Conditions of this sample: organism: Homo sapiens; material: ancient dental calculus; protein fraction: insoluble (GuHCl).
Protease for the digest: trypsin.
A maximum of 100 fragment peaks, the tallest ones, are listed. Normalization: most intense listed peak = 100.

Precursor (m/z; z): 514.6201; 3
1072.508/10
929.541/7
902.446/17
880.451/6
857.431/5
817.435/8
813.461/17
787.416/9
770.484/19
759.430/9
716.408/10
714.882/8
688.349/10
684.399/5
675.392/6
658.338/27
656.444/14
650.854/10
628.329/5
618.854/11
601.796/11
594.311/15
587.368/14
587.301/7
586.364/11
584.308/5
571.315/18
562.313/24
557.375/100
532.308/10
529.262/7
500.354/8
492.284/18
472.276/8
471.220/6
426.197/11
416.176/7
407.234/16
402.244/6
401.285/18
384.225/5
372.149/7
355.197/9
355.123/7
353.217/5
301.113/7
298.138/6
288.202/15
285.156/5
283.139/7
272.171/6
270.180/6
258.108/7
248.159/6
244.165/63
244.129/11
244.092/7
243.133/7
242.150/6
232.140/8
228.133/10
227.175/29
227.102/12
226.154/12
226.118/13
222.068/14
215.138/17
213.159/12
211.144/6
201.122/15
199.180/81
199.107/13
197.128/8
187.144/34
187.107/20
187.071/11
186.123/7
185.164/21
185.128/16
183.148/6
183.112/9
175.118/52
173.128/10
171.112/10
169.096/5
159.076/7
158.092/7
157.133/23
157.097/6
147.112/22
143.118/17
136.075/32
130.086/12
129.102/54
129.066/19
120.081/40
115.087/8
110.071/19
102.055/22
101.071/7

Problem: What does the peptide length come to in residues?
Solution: Peptide length = 14 residues.

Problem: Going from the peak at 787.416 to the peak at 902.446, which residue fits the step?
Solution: The gap is 115.030, which matches aspartate (D), residue mass 115.027.

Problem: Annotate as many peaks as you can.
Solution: 147.11: y1, 244.17: y2, 187.11: y3^2+, 472.28: y4, 587.30: y5, 688.35: y6, 787.42: y7, 902.45: y8, 601.80: y11^2+, 658.34: y12^2+, 714.88: y13^2+, 227.18: b2, 129.10: y1-H2O, 130.09: y1-NH3, 226.15: y2-H2O, 355.20: y3-H2O, 199.18: a2, 416.18: int(GDKD)

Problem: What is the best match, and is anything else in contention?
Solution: ILIGDKDVTDVQ(+0.98)PK
Conf.: almost certain
Could also be: none

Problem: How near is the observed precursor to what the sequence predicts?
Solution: Since the calculated m/z is 514.6189, the error works out to +2.4 ppm.